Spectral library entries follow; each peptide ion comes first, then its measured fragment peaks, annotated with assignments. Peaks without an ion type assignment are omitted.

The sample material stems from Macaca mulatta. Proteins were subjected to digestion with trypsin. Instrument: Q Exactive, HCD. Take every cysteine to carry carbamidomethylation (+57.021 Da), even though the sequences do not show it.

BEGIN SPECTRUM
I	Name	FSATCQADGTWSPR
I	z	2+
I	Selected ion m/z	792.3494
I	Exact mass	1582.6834
#|M/Z|Intensity|assignment
1|120.081|100|immonium F
2|703.357|88|y6
3|1017.474|56|y9
4|359.204|55|y3
5|818.386|48|y7
6|272.173|47|y2
7|889.410|46|y8
8|217.097|40|b2-18
9|175.119|33|y1
10|1177.519|31|y10
11|288.134|26|b3-18
END SPECTRUM
Conf.: confident

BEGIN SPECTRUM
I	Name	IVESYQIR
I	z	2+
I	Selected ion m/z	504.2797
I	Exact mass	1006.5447
#|M/Z|Intensity|assignment
1|795.398|100|y6
2|185.165|94|a2
3|666.356|31|y5
4|213.160|29|b2
5|894.467|19|y7
6|175.119|14|y1
7|136.075|9|immonium Y
8|201.123|8|VE-28 internal
9|777.389|8|y6-18
10|579.326|7|y4
11|102.055|5|immonium E
12|288.202|5|y2
13|229.119|4|VE internal
14|416.261|3|y3
15|292.128|3|YQ internal
16|399.235|3|y3-17
17|508.199|1|ESYQ internal
18|379.161|1|SYQ internal
19|158.092|1|y1-17
20|101.071|1|immonium Q
21|342.203|1|b3
22|271.175|1|y2-17
END SPECTRUM
Conf.: confident

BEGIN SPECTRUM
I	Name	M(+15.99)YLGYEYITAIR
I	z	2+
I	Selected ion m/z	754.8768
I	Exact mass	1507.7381
#|M/Z|Intensity|assignment
1|1085.562|100|y9
2|283.111|85|a2
3|311.106|66|b2
4|424.189|65|b3
5|1198.644|48|y10
6|865.477|34|y7
7|736.434|25|y6
8|360.191|24|b3-64
9|136.076|23|immonium Y
10|1028.538|22|y8
11|460.288|20|y4
12|175.119|17|y1
13|247.108|16|b2-64
14|573.373|12|y5
15|359.238|8|y3
16|417.214|7|b4-64
17|173.092|6|TA internal
18|722.879|6|parent-64(2+)
19|288.202|5|y2
20|481.210|4|b4
21|406.180|4|b3-18
22|1361.697|4|y11
23|293.115|3|YE internal
24|644.272|3|b5
25|616.278|2|a5
END SPECTRUM
Conf.: confident

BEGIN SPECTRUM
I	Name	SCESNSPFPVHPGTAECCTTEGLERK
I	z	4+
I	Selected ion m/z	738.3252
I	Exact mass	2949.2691
#|M/Z|Intensity|assignment
1|248.070|100|b2
2|854.885|77|y15(2+)
3|1021.476|74|y18(2+)
4|681.319|45|y18(3+)
5|377.112|38|b3
6|120.081|35|immonium F
7|1143.531|34|y20(2+)
8|762.693|33|y20(3+)
9|217.134|33|PF-28 internal
10|602.361|28|y5
11|110.072|28|immonium H
12|791.704|27|y21(3+)
13|220.075|26|a2
14|202.082|25|SN internal
15|245.128|25|PF internal
16|923.410|23|y16(2+)
17|102.055|22|immonium E
18|832.455|21|y7
19|730.677|20|y19(3+) iso1
20|334.187|18|PVH internal
21|133.043|16|immonium C(cam)
22|731.416|15|y6
23|933.504|15|y8
24|303.214|14|y2
25|858.732|14|y23(3+)
26|578.311|14|PFPVH internal
27|290.080|12|CE internal
28|730.345|12|y19(3+)
29|901.741|12|y24(3+)
30|185.092|11|SP internal
31|147.113|11|y1
32|914.409|10|y16-18(2+)
33|1095.003|9|y19(2+)
34|570.253|9|y15(3+)
35|665.225|9|b6
36|289.115|9|SNS internal
37|615.942|9|y16(3+)
END SPECTRUM
Conf.: confident